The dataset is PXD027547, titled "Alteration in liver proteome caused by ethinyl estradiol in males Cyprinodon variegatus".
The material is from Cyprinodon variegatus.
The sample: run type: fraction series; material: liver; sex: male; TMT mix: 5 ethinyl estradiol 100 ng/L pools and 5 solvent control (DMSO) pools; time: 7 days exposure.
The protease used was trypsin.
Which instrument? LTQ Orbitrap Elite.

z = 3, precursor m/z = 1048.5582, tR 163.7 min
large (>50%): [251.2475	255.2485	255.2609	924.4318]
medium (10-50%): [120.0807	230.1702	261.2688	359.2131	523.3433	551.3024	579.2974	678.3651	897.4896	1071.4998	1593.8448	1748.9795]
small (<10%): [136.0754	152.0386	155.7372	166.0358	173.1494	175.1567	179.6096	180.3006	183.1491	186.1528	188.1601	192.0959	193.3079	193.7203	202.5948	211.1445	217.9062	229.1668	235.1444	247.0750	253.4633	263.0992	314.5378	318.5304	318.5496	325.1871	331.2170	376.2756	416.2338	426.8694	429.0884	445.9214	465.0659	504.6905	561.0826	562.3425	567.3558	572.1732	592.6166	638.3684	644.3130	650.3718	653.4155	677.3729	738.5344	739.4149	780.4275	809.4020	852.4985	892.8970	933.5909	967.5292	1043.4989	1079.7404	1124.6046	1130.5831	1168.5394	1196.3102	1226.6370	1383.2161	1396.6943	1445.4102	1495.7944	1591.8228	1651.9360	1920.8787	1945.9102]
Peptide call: (+229.16)-EGYVMDFPLNPPTK(+229.16)EDLTDFK(+229.16) - 0.99
Mods: a TMT 6/10/11-plex tag on the N-terminus, a TMT 6/10/11-plex tag on K14 and a TMT 6/10/11-plex tag on K21; Precursor mass error: +0.7 ppm; Matched intensity: 51%; Bond coverage: 15 of 20; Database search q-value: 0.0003; Order not fixed by the main ion series: P8-N10, P12-E15
Fragment ions: immonium F at 120.0807, immonium Y at 136.0754, internal PL-CO at 183.1491, internal PL at 211.1445, whole tag at 230.1702, internal MD at 247.0750, internal PLN at 325.1871, a1 at 331.2170, b1 at 359.2131, y1 at 376.2756, b2 at 416.2338, y2 at 523.3433, a3 at 551.3024, b3 at 579.2974, y3 at 638.3684, a4 at 650.3718, internal PPTK(+229.16) at 653.4155, b4 at 678.3651, y4 at 739.4149, b5 at 809.4020, y5 at 852.4985, internal PPTK(+229.16)ED at 897.4896, b6 at 924.4318, y6 at 967.5292, a7 at 1043.4989, b7 at 1071.4998, y10 at 1651.9360, y11 at 1748.9795